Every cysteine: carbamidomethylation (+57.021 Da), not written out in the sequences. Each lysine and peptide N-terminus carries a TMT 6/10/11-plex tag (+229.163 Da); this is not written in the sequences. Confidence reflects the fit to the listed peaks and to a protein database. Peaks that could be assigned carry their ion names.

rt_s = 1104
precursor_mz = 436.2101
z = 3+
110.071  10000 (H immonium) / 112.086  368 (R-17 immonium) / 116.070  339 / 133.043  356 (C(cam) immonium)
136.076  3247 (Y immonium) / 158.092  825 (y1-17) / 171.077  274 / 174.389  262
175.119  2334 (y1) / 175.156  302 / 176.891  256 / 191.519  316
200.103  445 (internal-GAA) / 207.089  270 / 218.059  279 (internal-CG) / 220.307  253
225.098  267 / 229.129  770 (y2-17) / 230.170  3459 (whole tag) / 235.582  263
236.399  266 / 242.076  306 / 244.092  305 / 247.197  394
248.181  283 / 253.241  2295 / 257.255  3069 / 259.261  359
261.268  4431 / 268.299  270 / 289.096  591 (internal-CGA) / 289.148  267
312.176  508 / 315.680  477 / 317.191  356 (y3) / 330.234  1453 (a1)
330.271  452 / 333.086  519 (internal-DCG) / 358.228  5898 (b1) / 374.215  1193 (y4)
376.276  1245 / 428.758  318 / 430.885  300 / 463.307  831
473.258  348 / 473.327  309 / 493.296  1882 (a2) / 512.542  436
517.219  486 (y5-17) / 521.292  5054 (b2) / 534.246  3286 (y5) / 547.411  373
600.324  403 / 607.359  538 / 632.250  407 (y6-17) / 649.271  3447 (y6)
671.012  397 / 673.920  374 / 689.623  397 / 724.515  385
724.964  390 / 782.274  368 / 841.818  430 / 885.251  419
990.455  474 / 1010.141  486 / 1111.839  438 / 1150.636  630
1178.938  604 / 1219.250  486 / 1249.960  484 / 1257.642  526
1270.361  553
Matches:
  QYHDCGAAR (99%)
Chemical formula: C51[13C]4H84N17[15N]O17S
Theoretical neutral mass: 1305.6087 Da
Matched intensity: 61%
Bond coverage: 7 of 8
Residues the ladder does not order: none

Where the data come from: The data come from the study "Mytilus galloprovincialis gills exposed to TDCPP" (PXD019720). The sample under study is from Mytilus galloprovincialis. Conditions of this sample: run type: fraction series; material: gills; mixed conditions: control, solvent control (acetone) and TDCPP 10 µg/L at 7 and 28 days; extract: high pH reversed-phase peptide fraction; fraction: fraction 2. Protease for the digest: trypsin. The peptides were measured on LTQ Orbitrap Elite.